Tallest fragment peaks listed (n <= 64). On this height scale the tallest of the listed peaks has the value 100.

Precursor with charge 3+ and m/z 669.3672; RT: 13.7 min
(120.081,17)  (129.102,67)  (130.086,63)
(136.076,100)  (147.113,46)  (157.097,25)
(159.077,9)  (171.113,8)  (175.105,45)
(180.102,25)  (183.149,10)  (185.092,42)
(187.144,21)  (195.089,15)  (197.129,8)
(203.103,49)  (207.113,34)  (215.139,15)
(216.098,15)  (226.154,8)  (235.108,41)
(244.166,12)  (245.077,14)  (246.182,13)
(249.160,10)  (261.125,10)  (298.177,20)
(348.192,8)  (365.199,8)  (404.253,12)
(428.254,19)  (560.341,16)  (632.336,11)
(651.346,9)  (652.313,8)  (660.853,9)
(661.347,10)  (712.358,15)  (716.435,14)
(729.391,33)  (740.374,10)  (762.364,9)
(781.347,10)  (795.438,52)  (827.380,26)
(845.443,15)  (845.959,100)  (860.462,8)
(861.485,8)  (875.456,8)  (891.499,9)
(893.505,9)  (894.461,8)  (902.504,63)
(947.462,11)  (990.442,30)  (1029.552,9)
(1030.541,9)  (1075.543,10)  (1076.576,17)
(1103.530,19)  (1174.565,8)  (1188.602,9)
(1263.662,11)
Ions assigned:
147.113	y1
246.182	y2
404.253	y4
560.341	y6
716.435	y8
1263.662	y13
632.336	y13 2+
795.438	y16 2+
845.959	y17 2+
902.504	y18 2+
203.103	b2
845.443	b17 2+
129.102	y1-H2O
130.086	y1-NH3
861.485	y9-H2O
893.505	y18-H2O 2+
185.092	b2-H2O
298.177	b3-H2O
175.105	a2
157.097	internal-GV
159.077	internal-TG
171.113	internal-GL
187.144	internal-TL-CO
197.129	internal-TL-H2O
215.139	internal-TL
136.076	Imm-Y
Match: TTLTGLRPGTEYGVGVSAVK (0.99)
Molecular formula: C88H148N24O29 | Theoretical neutral mass: 2005.0844 Da | Bond coverage: 10 of 19 | Residues whose order the peaks leave open: G5-R7, P8-Y12, G13-V14, G15-V16
Probable second peptide in the scan: YALYDATYETK, charge 2, m/z 669.32; its peaks: b2 235.108, b3 348.192, y6 712.358, y7 827.380, y8 990.442, y9 1103.530, y10 1174.565

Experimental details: Recorded for this sample: strain: H9c2. Proteins were proteolysed with trypsin. Fragmented using HCD.